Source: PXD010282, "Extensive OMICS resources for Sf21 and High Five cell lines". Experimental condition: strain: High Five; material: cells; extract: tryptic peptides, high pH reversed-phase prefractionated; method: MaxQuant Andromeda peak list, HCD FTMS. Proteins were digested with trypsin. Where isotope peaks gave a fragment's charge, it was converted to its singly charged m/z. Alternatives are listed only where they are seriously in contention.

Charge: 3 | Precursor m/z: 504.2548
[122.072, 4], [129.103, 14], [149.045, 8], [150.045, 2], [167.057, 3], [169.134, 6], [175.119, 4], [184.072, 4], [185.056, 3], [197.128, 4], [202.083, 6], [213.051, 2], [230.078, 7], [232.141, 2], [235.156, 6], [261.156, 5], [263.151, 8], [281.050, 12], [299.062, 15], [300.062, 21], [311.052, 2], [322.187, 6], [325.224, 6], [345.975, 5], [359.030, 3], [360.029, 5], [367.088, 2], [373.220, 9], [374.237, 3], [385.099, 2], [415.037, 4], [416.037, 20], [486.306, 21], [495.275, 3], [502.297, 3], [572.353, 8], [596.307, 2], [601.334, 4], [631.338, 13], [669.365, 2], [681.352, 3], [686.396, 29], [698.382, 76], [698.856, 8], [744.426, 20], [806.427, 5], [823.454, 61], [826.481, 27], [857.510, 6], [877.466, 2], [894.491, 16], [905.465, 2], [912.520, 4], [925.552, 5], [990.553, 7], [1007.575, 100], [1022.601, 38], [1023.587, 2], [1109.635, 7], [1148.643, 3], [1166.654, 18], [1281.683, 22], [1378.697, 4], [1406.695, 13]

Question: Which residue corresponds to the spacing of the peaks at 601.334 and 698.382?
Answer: The gap is 97.048, which matches proline (P), residue mass 97.053.

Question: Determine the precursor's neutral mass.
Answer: The calculation (m/z − 1.00728) × 3 returns 1509.743 Da.

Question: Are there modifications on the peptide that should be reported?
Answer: No modifications to list.

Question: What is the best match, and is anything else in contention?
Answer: NDDGSPVKPDLPTR
Match confidence: very strong, 99%

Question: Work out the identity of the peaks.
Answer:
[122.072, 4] [unknown], [129.103, 14] [unknown], [149.045, 8] [unknown], [150.045, 2] [unknown], [167.057, 3] [unknown], [169.134, 6] [unknown], [175.119, 4] [y1], [184.072, 4] [unknown], [185.056, 3] [unknown], [197.128, 4] [unknown], [202.083, 6] [a2], [213.051, 2] [b2-17], [230.078, 7] [b2], [232.141, 2] [unknown], [235.156, 6] [unknown], [261.156, 5] [unknown], [263.151, 8] [unknown], [281.050, 12] [unknown], [299.062, 15] [unknown], [300.062, 21] [unknown], [311.052, 2] [unknown], [322.187, 6] [unknown], [325.224, 6] [int. PVK], [345.975, 5] [unknown], [359.030, 3] [unknown], [360.029, 5] [unknown], [367.088, 2] [unknown], [373.220, 9] [y3], [374.237, 3] [unknown], [385.099, 2] [b4-17], [415.037, 4] [unknown], [416.037, 20] [unknown], [486.306, 21] [y4], [495.275, 3] [unknown], [502.297, 3] [unknown], [572.353, 8] [unknown], [596.307, 2] [unknown], [601.334, 4] [y5], [631.338, 13] [unknown], [669.365, 2] [unknown], [681.352, 3] [y6-17], [686.396, 29] [unknown], [698.382, 76] [y6], [698.856, 8] [y13^2+], [744.426, 20] [unknown], [806.427, 5] [unknown], [823.454, 61] [unknown], [826.481, 27] [y7], [857.510, 6] [unknown], [877.466, 2] [unknown], [894.491, 16] [unknown], [905.465, 2] [unknown], [912.520, 4] [unknown], [925.552, 5] [y8], [990.553, 7] [unknown], [1007.575, 100] [unknown], [1022.601, 38] [y9], [1023.587, 2] [unknown], [1109.635, 7] [y10], [1148.643, 3] [y11-18], [1166.654, 18] [y11], [1281.683, 22] [y12], [1378.697, 4] [y13-18], [1406.695, 13] [unknown]